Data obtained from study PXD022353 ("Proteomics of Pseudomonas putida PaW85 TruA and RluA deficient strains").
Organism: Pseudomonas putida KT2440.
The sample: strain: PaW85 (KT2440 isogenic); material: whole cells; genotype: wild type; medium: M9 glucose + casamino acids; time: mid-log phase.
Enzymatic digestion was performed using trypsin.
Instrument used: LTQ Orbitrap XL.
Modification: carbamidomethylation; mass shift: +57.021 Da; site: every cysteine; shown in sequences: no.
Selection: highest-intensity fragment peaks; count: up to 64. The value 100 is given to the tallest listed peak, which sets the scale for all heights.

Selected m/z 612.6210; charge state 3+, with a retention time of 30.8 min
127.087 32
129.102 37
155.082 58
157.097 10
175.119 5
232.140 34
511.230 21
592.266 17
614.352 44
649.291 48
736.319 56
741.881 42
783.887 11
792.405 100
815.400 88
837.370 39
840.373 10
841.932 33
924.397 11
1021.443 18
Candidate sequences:
#1 GVTGRDTQPSTSGGTSDGR: 99%
Modifications: none
Chemical formula: C70H118N26O32
Bonds covered: 9 of 18
Protein match: Succinyl-diaminopimelate desuccinylase (dapE, Q88MP5)
Protein's organism: Pseudomonas putida
Precursor neutral mass: 1834.841 Da
Fragment matches: 129.102 a2, 157.097 b2, 175.119 y1, 232.140 y2, 511.230 y11^2, 592.266 y6, 649.291 y7, 736.319 y8, 815.400 b8, 837.370 y9, 840.373 y17^2, 924.397 y10, 1021.443 y11